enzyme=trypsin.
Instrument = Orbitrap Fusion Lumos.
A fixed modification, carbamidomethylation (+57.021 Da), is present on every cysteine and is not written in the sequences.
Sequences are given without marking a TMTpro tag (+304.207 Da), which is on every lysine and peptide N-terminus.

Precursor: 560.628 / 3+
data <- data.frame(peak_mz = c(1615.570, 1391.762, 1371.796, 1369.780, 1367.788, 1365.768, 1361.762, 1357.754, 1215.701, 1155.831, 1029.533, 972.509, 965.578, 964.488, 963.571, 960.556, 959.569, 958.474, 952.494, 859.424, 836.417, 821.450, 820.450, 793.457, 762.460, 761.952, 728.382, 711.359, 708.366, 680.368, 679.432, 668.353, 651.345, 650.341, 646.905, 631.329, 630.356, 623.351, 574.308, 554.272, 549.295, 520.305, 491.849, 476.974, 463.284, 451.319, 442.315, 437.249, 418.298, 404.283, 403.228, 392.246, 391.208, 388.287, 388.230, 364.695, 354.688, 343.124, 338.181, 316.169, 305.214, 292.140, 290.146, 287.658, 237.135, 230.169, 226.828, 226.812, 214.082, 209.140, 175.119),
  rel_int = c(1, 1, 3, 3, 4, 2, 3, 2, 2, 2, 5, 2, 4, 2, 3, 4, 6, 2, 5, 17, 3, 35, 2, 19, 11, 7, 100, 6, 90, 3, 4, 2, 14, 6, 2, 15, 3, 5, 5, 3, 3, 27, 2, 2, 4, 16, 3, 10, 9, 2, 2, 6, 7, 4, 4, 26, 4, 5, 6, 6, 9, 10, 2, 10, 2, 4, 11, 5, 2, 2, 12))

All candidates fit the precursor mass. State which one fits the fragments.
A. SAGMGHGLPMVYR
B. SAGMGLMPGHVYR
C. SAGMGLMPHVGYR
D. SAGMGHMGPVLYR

Select B (SAGMGLMPGHVYR). The b and y ions that match come to 10 for A, 19 for B, 16 for C and 9 for D.

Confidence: 99%
What each peak is:
175.119 y(1)
338.181 y(2)
437.249 y(3)
574.308 y(4)
287.658 y(4)++
631.329 y(5)
316.169 y(5)++
728.382 y(6)
364.695 y(6)++
859.424 y(7)
972.509 y(8)
1029.533 y(9)
392.246 b(1)
463.284 b(2)
520.305 b(3)
651.345 b(4)
708.366 b(5)
821.450 b(6)
952.494 b(7)
711.359 y(6)-NH3
623.351 a(4)
680.368 a(5)
793.457 a(6)
209.140 internal HV-CO
237.135 internal HV
292.140 internal PGH
391.208 internal PGHV
554.272 internal PGHVY
305.214 cleaved tag